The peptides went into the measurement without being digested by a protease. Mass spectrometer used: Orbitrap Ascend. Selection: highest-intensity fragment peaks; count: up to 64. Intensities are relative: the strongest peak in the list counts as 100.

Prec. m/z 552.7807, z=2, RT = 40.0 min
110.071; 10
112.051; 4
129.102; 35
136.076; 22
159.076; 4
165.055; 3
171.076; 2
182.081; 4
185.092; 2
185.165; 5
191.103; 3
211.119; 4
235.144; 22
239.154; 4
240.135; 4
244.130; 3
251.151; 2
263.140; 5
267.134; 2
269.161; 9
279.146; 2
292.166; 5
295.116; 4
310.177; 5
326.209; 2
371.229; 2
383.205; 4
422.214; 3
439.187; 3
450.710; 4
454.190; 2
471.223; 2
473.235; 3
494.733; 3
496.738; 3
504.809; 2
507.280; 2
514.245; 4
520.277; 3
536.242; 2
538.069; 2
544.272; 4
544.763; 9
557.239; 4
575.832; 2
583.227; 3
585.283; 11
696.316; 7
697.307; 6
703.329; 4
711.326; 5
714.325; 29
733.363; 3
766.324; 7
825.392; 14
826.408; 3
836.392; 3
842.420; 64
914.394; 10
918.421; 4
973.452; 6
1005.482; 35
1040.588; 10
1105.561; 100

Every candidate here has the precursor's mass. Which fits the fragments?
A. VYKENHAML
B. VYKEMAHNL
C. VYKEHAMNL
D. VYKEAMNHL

Chosen: D (VYKEAMNHL).

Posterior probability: 99%
Identified fragments: 110.071 [Imm-H] | 136.076 [Imm-Y] | 235.144 [a2] | 251.151 [y2-H2O] | 263.140 [b2] | 269.161 [y2] | 292.166 [int YK] | 383.205 [y3] | 454.190 [int AMNH] | 494.733 [y8-NH3++] | 514.245 [y4] | 520.277 [b4] | 585.283 [y5] | 696.316 [y6-H2O] | 714.325 [y6] | 825.392 [y7-NH3] | 836.392 [b7] | 842.420 [y7] | 973.452 [b8] | 1005.482 [y8]